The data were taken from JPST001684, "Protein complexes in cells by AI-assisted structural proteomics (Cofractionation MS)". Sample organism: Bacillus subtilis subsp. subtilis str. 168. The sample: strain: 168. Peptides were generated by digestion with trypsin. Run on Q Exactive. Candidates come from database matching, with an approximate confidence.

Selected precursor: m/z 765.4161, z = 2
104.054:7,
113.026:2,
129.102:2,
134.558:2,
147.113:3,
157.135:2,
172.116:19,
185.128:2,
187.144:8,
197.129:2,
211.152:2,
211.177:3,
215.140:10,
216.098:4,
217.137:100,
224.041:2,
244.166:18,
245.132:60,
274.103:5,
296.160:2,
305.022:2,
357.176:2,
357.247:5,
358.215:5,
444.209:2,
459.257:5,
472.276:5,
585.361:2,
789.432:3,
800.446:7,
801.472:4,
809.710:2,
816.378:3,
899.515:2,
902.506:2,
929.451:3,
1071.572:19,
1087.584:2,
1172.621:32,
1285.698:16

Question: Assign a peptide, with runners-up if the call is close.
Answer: MIITGDVSQIDLPK
Certainty: secure

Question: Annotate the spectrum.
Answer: 217.14 [a2]; 245.13 [b2]; 1172.62 [y11]; 1071.57 [y10]; 244.17 [y2]; 1285.70 [y12]; 215.14 [internal IT]; 187.14 [internal IT-CO]; 104.05 [imm(M)]; 800.45 [y7]; 358.22 [b3]; 274.10 [internal TGD]; 459.26 [b4]; 472.28 [y4]; 357.25 [y3]; 216.10 [internal SQ]; 147.11 [y1]; 129.10 [y1-H2O]; 585.36 [y5]; 899.52 [y8]; 444.21 [internal SQID]; 357.18 [internal QID]; 197.13 [internal IT-H2O]

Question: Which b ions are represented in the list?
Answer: b2, b3 and b4.

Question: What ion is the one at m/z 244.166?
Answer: Peak at m/z 244.166, assigned y2: the last 2 residues (PK), charge 1+.

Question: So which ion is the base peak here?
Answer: The annotation at m/z 217.137 is a2, which stands for the first 2 residues (MI), charge 1+, minus CO.

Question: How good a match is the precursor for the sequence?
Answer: That is an error of +0.4 ppm, since the calculated m/z is 765.4158.